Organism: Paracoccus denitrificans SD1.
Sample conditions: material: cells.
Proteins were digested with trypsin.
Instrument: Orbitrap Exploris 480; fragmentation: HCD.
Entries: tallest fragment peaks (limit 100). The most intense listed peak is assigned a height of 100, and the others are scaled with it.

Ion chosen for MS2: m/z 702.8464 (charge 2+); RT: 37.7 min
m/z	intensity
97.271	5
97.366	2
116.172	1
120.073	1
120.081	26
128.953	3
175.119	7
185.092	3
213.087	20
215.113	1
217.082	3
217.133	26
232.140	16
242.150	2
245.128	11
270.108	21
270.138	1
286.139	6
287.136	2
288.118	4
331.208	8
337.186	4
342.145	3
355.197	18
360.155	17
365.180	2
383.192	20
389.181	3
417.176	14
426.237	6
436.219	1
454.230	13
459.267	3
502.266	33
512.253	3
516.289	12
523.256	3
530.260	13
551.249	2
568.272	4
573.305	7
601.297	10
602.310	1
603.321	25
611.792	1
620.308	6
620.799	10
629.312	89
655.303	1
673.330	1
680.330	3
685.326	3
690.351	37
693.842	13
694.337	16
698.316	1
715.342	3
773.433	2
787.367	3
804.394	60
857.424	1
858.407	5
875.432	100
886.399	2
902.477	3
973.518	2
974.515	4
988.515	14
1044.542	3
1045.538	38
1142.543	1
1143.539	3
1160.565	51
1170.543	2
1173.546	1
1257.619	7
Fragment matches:
- 120.081: immonium F
- 175.119: y1+
- 185.092: internal PD-CO
- 213.087: internal PD
- 215.113: y2-NH3+
- 217.133: a2+
- 232.140: y2+
- 242.150: internal GLA
- 245.128: b2+
- 270.108: internal PDG
- 286.139: internal DGL
- 331.208: y3+
- 342.145: b3-H2O+
- 360.155: b3+
- 383.192: internal PDGL
- 389.181: a4+
- 417.176: b4+
- 454.230: internal PDGLA
- 459.267: y4+
- 502.266: a5+
- 512.253: b5-H2O+
- 516.289: y5+
- 530.260: b5+
- 568.272: internal PDGLAN
- 573.305: a6+
- 601.297: b6+
- 603.321: y6+
- 620.308: y13-H2O++
- 620.799: y13-NH3++
- 629.312: y13++
- 673.330: y7-NH3+
- 690.351: y7+
- 693.842: prec-H2O++
- 694.337: prec-NH3++
- 698.316: b7-NH3+
- 715.342: b7+
- 787.367: y8-NH3+
- 804.394: y8+
- 857.424: y9-H2O+
- 858.407: y9-NH3+
- 875.432: y9+
- 988.515: y10+
- 1045.538: y11+
- 1142.543: y12-H2O+
- 1143.539: y12-NH3+
- 1160.565: y12+
- 1173.546: b12+
- 1257.619: y13+
Candidate: FPDGLANSSGQVGR
Probability: 0.99
Molecular formula: C59H93N19O21; Calculated monoisotopic mass: 1403.6793 Da; Error: -0.8 ppm; Matched intensity: 90%; Backbone bonds with an ion: 13 of 13; Protein match: Glucose-methanol-choline oxidoreductase (Pden_4710, A1BB77); Taxon: Paracoccus denitrificans